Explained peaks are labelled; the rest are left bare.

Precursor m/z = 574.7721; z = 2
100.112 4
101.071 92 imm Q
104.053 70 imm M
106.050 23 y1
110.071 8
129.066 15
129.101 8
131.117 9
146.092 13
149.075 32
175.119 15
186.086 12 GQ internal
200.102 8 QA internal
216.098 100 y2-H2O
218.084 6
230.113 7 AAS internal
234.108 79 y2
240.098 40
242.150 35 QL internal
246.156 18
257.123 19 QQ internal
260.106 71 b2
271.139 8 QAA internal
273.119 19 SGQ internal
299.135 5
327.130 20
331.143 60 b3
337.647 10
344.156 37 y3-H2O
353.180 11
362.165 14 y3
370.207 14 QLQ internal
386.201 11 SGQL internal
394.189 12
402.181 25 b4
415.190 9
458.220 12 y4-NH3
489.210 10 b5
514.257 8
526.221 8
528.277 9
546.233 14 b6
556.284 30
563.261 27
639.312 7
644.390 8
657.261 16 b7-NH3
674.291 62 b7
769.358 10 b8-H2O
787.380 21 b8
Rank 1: MQAASGQLQQS [confident, 99%]
PTMs: none | Elemental formula: C45H77N15O18S | Calculated mass: 1147.5292 Da | Error: +0.4 ppm | Bond coverage: 9 of 10 | Observed mass: 1147.530 Da | Termini: one end was not made by the enzyme | Order not shown by the fragments: M1-Q2

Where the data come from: The proteins had been digested by trypsin. Instrument = Q Exactive.